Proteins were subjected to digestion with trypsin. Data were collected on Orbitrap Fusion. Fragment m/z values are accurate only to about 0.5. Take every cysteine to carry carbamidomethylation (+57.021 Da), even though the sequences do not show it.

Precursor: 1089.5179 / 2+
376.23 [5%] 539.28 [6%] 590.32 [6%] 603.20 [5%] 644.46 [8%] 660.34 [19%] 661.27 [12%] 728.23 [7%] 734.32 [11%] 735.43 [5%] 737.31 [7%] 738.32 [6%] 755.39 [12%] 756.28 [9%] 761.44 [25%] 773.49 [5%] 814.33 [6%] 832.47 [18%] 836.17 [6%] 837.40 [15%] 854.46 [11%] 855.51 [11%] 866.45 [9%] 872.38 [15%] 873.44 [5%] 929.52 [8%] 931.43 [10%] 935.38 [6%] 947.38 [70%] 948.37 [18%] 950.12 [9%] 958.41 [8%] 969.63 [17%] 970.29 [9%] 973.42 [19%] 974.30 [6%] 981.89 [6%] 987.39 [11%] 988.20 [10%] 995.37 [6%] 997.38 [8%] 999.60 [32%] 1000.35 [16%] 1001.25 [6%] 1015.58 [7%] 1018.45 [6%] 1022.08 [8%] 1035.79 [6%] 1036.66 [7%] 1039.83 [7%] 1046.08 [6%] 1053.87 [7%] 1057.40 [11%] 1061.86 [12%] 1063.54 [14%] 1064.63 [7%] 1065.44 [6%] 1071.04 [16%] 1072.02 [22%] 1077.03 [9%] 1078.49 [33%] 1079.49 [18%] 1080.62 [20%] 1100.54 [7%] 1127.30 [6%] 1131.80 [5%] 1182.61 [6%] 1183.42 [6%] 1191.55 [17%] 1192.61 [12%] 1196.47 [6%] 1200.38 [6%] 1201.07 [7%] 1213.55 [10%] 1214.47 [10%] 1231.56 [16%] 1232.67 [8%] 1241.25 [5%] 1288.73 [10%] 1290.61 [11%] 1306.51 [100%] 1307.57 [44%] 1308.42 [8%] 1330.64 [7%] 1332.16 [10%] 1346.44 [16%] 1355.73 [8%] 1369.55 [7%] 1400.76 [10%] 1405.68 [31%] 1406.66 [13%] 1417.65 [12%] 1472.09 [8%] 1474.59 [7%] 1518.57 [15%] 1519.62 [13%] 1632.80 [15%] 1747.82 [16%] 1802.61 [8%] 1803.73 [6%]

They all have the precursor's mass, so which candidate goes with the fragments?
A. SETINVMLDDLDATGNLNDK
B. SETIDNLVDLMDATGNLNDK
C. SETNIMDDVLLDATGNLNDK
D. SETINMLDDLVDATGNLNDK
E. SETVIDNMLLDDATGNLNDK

B fits best.

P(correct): 0.99
Peak assignments: 376.23 y3, 603.20 y5, 761.44 y7, 832.47 y8, 947.38 y9, 1078.49 y10, 1191.55 y11, 1306.51 y12, 1405.68 y13, 1632.80 y15, 1747.82 y16, 931.43 y17(2+), 1046.08 y19(2+), 773.49 b7, 872.38 b8, 987.39 b9, 1100.54 b10, 1231.56 b11, 1417.65 b13, 814.33 y8-H2O, 929.52 y9-H2O, 755.39 b7-H2O, 854.46 b8-H2O, 1213.55 b11-H2O, 1214.47 b11-NH3, 660.34 y6 or b6, 1518.57 b14 or y14, 1080.62 parent-H2O(2+), 873.44 b8 M+1, 948.37 y9 M+1, 1079.49 y10 M+1, 1192.61 y11 M+1, 1232.67 b11 M+1, 1307.57 y12 M+1, 1406.66 y13 M+1